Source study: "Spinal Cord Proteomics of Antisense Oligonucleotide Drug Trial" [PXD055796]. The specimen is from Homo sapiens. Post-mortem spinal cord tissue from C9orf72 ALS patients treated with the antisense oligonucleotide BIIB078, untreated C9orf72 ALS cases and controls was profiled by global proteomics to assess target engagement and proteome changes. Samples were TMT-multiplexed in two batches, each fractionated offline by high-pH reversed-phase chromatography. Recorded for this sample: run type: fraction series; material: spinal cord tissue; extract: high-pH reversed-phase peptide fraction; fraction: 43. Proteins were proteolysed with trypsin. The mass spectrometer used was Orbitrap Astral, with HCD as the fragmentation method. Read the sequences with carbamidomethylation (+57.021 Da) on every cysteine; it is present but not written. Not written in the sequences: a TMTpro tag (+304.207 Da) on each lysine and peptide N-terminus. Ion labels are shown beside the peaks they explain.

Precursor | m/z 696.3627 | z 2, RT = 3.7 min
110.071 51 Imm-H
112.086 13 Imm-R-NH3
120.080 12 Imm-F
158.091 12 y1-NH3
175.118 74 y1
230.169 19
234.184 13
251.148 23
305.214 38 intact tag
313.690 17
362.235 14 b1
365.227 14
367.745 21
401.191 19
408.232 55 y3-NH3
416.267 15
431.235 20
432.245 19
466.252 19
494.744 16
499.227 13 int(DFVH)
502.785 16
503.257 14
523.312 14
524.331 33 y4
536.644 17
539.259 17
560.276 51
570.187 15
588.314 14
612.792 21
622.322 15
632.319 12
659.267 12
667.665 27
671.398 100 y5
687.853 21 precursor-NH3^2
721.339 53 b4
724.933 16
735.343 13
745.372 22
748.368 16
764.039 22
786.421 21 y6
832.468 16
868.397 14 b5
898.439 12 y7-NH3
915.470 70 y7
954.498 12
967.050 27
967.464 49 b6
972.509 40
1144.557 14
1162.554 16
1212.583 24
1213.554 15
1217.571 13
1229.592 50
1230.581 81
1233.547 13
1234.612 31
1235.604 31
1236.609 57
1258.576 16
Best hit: GDEDFVHLR (prob. 99%)
Mods: only the fixed ones; Calculated monoisotopic mass: 1390.7166 Da; Precursor error: -4.1 ppm; Bonds covered: 7 of 8; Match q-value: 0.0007; Source protein: Cystatin-B (CSTB, P04080); Residues: 60-68; Observed mass: 1390.711 Da; Peptide ends: one end was not made by the enzyme; Order taken from the database: H7-L8